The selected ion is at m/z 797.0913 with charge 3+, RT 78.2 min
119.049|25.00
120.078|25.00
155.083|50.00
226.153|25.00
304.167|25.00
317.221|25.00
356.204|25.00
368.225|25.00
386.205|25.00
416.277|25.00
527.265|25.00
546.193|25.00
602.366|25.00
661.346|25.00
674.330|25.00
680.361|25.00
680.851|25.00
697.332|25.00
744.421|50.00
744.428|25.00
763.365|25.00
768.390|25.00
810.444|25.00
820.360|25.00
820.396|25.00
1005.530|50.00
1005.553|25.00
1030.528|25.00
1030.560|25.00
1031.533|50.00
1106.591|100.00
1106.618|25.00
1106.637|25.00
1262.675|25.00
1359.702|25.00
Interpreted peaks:
ion	m/z
imm(F)	120.08
y3	317.22
y15(2+)	680.36
y8	744.43
b7	763.37
b8	820.40
y11	1005.53
b10	1030.53
y12	1106.59
y14	1262.68
y15	1359.70
Potential peptides:
1. YGGKEDLGPLPGVTGGFAAGEVGLK, 90%
Formula: C108H169N27O34
Calculated monoisotopic mass: 2388.2325 Da
Order taken from the database: Y1-L7, P9-L10, G12-V13, G15-F17, A18-V22, G23-K25

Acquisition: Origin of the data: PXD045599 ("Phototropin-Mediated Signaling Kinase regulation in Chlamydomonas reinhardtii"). Species sampled: Chlamydomonas reinhardtii. The peptides result from digestion with trypsin. Mass spectrometer used: TripleTOF 5600.